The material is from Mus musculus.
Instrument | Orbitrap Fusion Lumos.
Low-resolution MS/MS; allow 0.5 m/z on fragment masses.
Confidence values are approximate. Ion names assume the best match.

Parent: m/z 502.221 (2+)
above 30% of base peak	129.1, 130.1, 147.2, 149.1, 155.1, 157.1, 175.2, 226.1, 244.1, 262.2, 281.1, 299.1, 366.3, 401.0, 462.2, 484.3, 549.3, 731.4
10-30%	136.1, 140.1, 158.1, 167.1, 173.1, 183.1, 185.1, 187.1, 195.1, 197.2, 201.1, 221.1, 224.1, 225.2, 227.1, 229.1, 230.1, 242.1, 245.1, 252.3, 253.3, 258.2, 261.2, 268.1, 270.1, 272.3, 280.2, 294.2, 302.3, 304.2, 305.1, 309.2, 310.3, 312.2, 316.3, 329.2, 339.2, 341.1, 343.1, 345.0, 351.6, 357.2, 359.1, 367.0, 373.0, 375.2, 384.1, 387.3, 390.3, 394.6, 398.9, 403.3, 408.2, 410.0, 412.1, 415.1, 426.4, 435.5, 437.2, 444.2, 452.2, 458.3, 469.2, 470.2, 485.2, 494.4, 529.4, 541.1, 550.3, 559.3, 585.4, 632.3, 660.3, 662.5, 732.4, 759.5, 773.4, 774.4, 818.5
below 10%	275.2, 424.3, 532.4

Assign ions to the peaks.
m/z 147.2: y1 or a2
m/z 549.3: y5
m/z 129.1: y1-H2O
m/z 366.3: y7-H3PO4 2+
m/z 175.2: b2
m/z 262.2: y2
m/z 731.4: y7-H3PO4
m/z 244.1: b3-H3PO4
m/z 157.1: b2-H2O
m/z 462.2: y4
m/z 375.2: y3
m/z 357.2: b4-H3PO4
m/z 732.4: y7-H3PO4 iso1
m/z 550.3: y5 iso1
m/z 818.5: y8-H3PO4
m/z 444.2: b5-H3PO4

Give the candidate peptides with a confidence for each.
1) SSS[+79.9663]ISSIDK 0.95

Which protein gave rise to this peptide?
Syntaxin-binding protein 5-like (Stxbp5l, Q5DQR4), residues 817 to 825.

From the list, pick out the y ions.
y2, y3, y4 and y5.